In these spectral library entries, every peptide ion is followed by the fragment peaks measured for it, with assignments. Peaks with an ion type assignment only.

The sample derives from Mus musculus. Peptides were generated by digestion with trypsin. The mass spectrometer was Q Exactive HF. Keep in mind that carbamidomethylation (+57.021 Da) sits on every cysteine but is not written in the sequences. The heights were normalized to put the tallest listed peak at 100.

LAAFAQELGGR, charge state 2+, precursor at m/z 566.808
102.055 8 immonium E
120.081 73 immonium F
157.133 52 a_2+
175.119 36 y_1+
185.128 100 b_2+
191.118 35 internal-AF-CO
219.113 9 internal-AF
256.165 39 b_3+
289.161 13 y_3+
290.150 10 internal-AAF
402.245 17 y_4+
531.288 15 y_5+
659.346 33 y_6+
730.383 93 y_7+
877.450 46 y_8+
948.486 49 y_9+
1019.522 15 y_10+
Est. probability: 0.99

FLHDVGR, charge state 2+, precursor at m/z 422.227
110.072 38 immonium H
120.081 40 immonium F
158.092 2 y_1-NH3+
175.119 7 y_1+
215.113 3 y_2-NH3+
223.155 2 internal-LH-CO
232.140 4 y_2+
233.165 29 a_2+
251.150 4 internal-LH
253.093 8 internal-HD
261.159 3 b_2+
292.151 100 y_5++
331.208 30 y_3+
348.693 15 y_6++
352.161 2 internal-HDV
380.208 3 b_3-H2O+
398.218 6 b_3+
429.209 1 y_4-NH3+
446.236 42 y_4+
566.268 2 y_5-NH3+
583.294 43 y_5+
696.378 4 y_6+
Est. probability: 0.99

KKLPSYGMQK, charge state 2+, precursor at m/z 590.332
101.071 4 immonium Q
101.108 8 a_1+
129.102 78 y_1-H2O+
130.087 6 y_1-NH3+
136.076 6 immonium Y
147.113 12 y_1+
239.186 2 b_2-H2O+
240.171 9 b_2-NH3+
242.186 5 internal-KL
257.161 6 y_2-H2O+
257.197 21 b_2+
258.145 7 y_2-NH3+
275.171 6 y_2+
352.271 12 b_3-H2O+
353.253 6 b_3-NH3+
370.281 34 b_3+
405.177 2 internal-PSYG
405.695 4 y_7++
406.212 3 y_3+
462.235 2 y_8++
463.233 10 y_4+
480.192 1 internal-YGMQ
526.285 4 y_9++
536.218 5 internal-PSYGM
581.819 7 parent-NH3++
626.297 9 y_5+
664.275 5 internal-PSYGMQ
713.328 8 y_6+
717.432 1 b_6+
774.452 2 b_7+
792.372 4 y_7-H2O+
793.357 3 y_7-NH3+
810.381 100 y_7+
905.487 5 b_8+
923.466 49 y_8+
1033.550 4 b_9+
1051.562 15 y_9+
Est. probability: 0.99

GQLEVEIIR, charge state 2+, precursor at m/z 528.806
102.055 7 immonium E
158.092 8 a_2+
169.061 45 b_2-NH3+
175.119 38 y_1+
186.087 100 b_2+
215.139 9 internal-LE-CO
225.123 6 internal-LE-H2O
243.134 24 internal-LE
271.176 5 a_3+
282.144 5 b_3-NH3+
288.203 8 y_2+
299.171 7 b_3+
401.287 17 y_3+
411.187 9 b_4-NH3+
629.398 55 y_5+
758.438 73 y_6+
871.523 91 y_7+
Est. probability: 0.99

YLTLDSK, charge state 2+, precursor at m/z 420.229
129.102 20 y_1-H2O+
130.086 10 y_1-NH3+
136.076 100 immonium Y
147.113 22 y_1+
216.135 7 y_2-H2O+
234.145 32 y_2+
249.159 47 a_2+
277.154 7 b_2+
332.146 4 y_3-NH3+
349.171 9 y_3+
462.255 3 y_4+
563.304 37 y_5+
676.390 12 y_6+
Est. probability: 0.99